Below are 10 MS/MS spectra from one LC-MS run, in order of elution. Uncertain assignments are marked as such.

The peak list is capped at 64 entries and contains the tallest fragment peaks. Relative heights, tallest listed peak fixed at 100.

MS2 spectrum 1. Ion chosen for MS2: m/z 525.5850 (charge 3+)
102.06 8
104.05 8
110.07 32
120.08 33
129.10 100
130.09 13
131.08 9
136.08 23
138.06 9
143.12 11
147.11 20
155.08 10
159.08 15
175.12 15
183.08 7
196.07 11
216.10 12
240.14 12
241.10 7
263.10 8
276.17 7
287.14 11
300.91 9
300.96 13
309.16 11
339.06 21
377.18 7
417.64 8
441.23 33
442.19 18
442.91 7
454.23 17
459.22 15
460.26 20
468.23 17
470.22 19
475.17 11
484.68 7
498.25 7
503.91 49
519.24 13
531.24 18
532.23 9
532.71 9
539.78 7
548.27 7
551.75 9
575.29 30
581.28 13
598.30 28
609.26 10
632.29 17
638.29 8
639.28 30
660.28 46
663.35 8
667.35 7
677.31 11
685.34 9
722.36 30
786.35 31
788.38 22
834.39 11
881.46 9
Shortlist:
1. MRENEKFDTM[Oxidation]TR picked at isotope +1 (prob. 0.99)
Stretches of unproven order: M1-N4, D8-M10
Fragment assignments:
102.06,immonium E
104.05,immonium M
120.08,immonium F
175.12,y1
276.17,y2
459.22,b7-H2O++
460.26,y4-CH4SO
468.23,b7++
503.91,parent-CH4SO+++
519.24,parent-H2O+++
531.24,b4
575.29,y5-CH4SO
632.29,a5
639.28,y5
660.28,b5
722.36,y6-CH4SO
786.35,y6
788.38,b6

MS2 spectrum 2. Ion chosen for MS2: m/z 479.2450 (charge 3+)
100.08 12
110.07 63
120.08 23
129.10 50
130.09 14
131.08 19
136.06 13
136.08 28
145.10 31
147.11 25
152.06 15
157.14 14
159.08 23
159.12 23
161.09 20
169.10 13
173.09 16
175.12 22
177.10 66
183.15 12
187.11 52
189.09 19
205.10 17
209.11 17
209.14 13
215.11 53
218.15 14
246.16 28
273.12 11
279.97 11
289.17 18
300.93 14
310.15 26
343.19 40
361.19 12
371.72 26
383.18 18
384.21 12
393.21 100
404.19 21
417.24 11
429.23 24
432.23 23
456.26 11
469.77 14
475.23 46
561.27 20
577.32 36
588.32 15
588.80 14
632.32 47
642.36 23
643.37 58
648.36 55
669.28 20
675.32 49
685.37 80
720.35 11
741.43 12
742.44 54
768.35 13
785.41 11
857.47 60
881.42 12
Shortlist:
1. ATSGSGVDKSELER (prob. 0.70)
2. something unlisted (prob. 0.30)
Fragment assignments:
145.10,a2
173.09,b2
175.12,y1
588.80,y11++
632.32,y12++

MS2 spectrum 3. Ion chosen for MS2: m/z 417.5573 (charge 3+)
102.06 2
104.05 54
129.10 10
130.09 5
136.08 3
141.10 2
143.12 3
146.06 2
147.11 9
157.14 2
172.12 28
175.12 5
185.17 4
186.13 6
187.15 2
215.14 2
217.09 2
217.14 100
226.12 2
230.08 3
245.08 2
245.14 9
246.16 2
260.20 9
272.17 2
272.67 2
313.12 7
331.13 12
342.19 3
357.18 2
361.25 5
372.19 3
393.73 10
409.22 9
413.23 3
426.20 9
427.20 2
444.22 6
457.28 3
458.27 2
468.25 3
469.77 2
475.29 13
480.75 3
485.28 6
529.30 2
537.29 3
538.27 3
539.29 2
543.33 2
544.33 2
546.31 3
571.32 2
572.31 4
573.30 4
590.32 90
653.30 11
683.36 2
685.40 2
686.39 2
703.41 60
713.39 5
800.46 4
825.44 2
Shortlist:
1. KNEIIN[Deamidated]EYAR (prob. 0.90)
Stretches of unproven order: K1-E3
Fragment assignments:
102.06,immonium E
136.08,immonium Y
175.12,y1
226.12,b2-NH3
246.16,y2
372.19,b3
409.22,y3
457.28,a4
468.25,b4-NH3
485.28,b4
538.27,y4
653.30,y5
685.40,a6
713.39,b6

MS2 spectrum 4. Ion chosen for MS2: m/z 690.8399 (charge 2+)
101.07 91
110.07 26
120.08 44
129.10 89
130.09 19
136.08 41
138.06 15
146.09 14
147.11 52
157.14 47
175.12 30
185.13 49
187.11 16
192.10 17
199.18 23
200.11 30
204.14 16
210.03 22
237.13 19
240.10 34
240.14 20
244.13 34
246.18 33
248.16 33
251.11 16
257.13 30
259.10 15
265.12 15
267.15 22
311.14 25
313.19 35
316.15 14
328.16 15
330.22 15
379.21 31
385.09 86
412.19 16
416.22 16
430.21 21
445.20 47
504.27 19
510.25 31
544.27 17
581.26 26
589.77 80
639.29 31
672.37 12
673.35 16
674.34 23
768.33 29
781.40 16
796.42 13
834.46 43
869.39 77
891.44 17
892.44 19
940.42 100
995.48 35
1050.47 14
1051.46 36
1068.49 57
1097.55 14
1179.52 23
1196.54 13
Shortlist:
1. LAQQATEEMMTK (prob. 0.99)
Stretches of unproven order: L1-A2
Fragment assignments:
101.07,immonium Q
129.10,y1-H2O
130.09,y1-NH3
147.11,y1
157.14,a2
185.13,b2
248.16,y2
313.19,b3
328.16,internal-AQQ
379.21,y3
510.25,y4
589.77,y10-H2O++
639.29,y5
768.33,y6
869.39,y7
940.42,y8
1050.47,y9-H2O
1051.46,y9-NH3
1068.49,y9
1179.52,y10-NH3
1196.54,y10

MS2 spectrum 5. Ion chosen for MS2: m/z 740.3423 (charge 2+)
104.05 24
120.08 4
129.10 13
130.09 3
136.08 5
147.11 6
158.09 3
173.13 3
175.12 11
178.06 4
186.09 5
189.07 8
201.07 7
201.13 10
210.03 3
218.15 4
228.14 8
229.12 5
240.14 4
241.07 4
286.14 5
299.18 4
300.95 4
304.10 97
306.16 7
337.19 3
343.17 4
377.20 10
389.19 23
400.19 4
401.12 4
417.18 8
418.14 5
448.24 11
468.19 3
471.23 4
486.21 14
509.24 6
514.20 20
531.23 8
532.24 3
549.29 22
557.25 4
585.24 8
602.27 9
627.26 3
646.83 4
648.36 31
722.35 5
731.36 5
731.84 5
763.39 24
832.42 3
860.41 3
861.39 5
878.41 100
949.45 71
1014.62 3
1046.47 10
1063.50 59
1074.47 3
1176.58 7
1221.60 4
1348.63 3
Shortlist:
1. MGDLNAN[Deamidated]DVTAAMR (prob. 0.99)
Stretches of unproven order: none
Fragment assignments:
104.05,immonium M
158.09,y1-NH3
173.13,internal-VT-CO
175.12,y1
186.09,internal-NA
189.07,b2
201.13,internal-VT
228.14,internal-LN
229.12,internal-DL
286.14,internal-GDL
299.18,internal-LNA
304.10,b3
306.16,y2
343.17,internal-DLN
377.20,y3
389.19,a4
400.19,internal-GDLN
417.18,b4
448.24,y4
514.20,b5-NH3
531.23,b5
549.29,y5
585.24,b6-NH3
602.27,b6
648.36,y6
763.39,y7
860.41,y8-H2O
861.39,y8-NH3
878.41,y8
949.45,y9
1046.47,y10-NH3
1063.50,y10
1176.58,y11
1348.63,y13

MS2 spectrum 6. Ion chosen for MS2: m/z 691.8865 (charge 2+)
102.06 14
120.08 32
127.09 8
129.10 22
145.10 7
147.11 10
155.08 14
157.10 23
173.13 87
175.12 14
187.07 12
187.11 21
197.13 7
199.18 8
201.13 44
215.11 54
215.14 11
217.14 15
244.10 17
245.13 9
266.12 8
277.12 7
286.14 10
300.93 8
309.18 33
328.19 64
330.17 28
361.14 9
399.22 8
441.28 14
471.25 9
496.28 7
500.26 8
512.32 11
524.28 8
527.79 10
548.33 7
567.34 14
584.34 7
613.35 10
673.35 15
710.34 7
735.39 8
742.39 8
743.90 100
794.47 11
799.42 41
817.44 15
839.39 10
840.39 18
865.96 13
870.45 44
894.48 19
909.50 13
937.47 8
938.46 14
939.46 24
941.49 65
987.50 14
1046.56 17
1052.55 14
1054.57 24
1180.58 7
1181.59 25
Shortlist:
1. DVLLAAGELTHSR picked at isotope +1 (prob. 0.99)
Stretches of unproven order: D1-V2, H11-S12
Fragment assignments:
102.06,immonium E
175.12,y1
187.11,a2
215.11,b2
328.19,b3
399.22,y3
471.25,y9++
500.26,y4
512.32,b5
527.79,y10++
584.34,y11++
613.35,y5
742.39,y6
799.42,y7
870.45,y8
941.49,y9
1054.57,y10

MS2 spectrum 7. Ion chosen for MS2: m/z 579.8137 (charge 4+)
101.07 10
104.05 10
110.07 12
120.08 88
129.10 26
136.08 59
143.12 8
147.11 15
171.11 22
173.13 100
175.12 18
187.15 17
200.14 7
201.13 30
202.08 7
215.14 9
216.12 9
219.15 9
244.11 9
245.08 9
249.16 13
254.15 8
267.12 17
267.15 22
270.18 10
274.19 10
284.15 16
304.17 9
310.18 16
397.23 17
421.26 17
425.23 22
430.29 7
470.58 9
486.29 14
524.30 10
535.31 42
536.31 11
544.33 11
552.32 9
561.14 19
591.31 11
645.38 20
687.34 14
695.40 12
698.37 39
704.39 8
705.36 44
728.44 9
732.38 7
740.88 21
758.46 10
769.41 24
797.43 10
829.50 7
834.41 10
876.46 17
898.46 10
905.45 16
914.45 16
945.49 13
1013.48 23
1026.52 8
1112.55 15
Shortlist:
1. IGVFFGTLAPMHVGHQAEIYK picked at isotope +1 (prob. 0.99)
Stretches of unproven order: I1-G2, G6-T7, P10-M11, H12-V13, G14-A17, E18-I19
Fragment assignments:
101.07,immonium Q
104.05,immonium M
110.07,immonium H
120.08,immonium F
129.10,y1-H2O
136.08,immonium Y
143.12,a2
147.11,y1
171.11,b2
270.18,b3
304.17,internal-GVF
310.18,y2
470.58,y12+++
552.32,y4
591.31,y10++
704.39,b7-H2O
705.36,y12++
740.88,y13++
797.43,y14++
876.46,y16++
945.49,y8

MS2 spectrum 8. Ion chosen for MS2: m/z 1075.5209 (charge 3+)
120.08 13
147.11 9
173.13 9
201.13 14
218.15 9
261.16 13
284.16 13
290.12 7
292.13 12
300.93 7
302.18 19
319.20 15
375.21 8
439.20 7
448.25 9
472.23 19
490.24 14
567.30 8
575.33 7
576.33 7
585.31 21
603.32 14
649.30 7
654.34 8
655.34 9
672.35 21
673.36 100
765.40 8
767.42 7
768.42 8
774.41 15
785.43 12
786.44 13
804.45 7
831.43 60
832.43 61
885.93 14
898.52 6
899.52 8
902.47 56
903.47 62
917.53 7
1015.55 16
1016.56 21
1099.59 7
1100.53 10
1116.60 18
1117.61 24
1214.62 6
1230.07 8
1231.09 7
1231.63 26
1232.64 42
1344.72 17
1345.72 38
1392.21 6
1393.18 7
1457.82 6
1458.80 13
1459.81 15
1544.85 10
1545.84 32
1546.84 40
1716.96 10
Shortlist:
1. SGFFLNVMQGGLSDPAIDNYLHDENIDNK picked at isotope +1 (prob. 0.90)
Stretches of unproven order: S1-F3, L5-V7, M8-Q9, G10-D14, P15-E24, N25-D27
Fragment assignments:
120.08,immonium F
147.11,y1
261.16,y2
292.13,b3
439.20,b4
603.32,y5
649.30,b6-NH3
765.40,b7
885.93,y15++
1100.53,y20++
1230.07,y22++
1393.18,y25++

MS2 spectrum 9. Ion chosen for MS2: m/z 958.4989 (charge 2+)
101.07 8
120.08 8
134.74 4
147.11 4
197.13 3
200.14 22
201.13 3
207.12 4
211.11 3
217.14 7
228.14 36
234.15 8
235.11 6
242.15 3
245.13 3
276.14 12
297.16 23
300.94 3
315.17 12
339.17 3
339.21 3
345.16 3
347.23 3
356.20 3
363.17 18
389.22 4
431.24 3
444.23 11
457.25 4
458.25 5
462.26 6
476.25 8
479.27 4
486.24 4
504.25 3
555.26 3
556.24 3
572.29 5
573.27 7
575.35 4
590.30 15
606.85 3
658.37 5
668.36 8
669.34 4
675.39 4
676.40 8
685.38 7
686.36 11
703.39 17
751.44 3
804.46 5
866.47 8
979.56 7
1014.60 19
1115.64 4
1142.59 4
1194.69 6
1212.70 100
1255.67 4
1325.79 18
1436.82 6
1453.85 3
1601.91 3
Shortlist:
1. MITDSLLTDNELIYFK (prob. 0.50)
2. something unlisted (prob. 0.50)
Fragment assignments:
120.08,immonium F
147.11,y1
217.14,a2
245.13,b2
457.25,y3
1142.59,y9
1255.67,y10

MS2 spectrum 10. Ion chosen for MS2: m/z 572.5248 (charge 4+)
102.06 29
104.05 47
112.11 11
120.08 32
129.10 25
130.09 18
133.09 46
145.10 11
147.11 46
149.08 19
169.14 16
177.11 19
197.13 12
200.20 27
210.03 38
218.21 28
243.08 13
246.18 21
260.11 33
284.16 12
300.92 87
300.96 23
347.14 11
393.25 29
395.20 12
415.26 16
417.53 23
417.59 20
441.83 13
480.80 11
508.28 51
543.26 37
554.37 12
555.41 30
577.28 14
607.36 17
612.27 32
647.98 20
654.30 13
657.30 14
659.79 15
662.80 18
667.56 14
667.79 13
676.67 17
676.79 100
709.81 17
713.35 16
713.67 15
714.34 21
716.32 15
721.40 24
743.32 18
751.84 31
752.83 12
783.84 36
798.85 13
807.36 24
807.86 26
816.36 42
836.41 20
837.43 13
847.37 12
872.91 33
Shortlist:
1. MQSPVLEALSEEVDNVDFVK + a calcium ion in place of two protons (+37.947 Da) (site open) (prob. 0.90)
Fragment assignments:
102.06,immonium E
104.05,immonium M
120.08,immonium F
129.10,y1-H2O
130.09,y1-NH3
147.11,y1
197.13,y3++
243.08,b2-NH3
246.18,y2
260.11,b2
284.16,internal-SPV
347.14,b3
393.25,y3
508.28,y4
543.26,b5
607.36,y5
659.79,y11++
716.32,y12++
721.40,y6
743.32,y13-NH3++
751.84,y13++
807.36,y14-H2O++
807.86,y14-NH3++
816.36,y14++
836.41,y7
872.91,y15++

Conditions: Sample conditions: material: bacterial cells; medium: meat simulation medium; time: exponential growth phase. The enzyme used for digestion was trypsin. Data were collected with HCD fragmentation on Q Exactive HF-X.